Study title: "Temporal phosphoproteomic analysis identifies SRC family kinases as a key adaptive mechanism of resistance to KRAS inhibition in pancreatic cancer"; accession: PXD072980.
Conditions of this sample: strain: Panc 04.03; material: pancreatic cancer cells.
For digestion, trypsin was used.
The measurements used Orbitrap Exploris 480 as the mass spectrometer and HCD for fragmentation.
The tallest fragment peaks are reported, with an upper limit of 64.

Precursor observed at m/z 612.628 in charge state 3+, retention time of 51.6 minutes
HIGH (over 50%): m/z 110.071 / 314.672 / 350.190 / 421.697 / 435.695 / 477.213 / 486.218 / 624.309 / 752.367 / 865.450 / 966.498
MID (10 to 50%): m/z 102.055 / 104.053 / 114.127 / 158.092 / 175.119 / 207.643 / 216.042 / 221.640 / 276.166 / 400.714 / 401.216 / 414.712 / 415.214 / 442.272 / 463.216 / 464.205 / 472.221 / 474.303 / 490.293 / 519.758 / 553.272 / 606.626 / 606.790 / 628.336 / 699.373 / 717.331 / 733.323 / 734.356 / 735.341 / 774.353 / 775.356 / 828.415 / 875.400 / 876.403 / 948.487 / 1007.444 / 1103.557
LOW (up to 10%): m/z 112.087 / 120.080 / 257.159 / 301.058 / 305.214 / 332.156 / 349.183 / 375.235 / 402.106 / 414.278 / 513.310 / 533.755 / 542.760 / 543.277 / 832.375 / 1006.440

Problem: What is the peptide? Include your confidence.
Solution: {"[TMTpro]-GQY[Phospho]HTLQAGFSSR": "very strong"}

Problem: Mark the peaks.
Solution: 175.12 (y1), 349.18 (y3), 553.27 (y5), 624.31 (y6), 752.37 (y7), 865.45 (y8), 966.50 (y9), 1103.56 (y10), 490.29 (b2), 733.32 (b3), 435.70 (b4^2), 486.22 (b5^2), 542.76 (b6^2), 606.79 (b7^2), 158.09 (y1-17), 332.16 (y3-17), 734.36 (y7-18), 735.34 (y7-17), 948.49 (y9-18), 543.28 (y10-18^2), 477.21 (b5-18^2), 533.76 (b6-18^2), 606.63 (precursor-18^3), 110.07 (imm H), 112.09 (imm R-17), 120.08 (imm F), 216.04 (imm Y(ph)), 305.21 (tag ion)

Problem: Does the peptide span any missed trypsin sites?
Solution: Count: 0.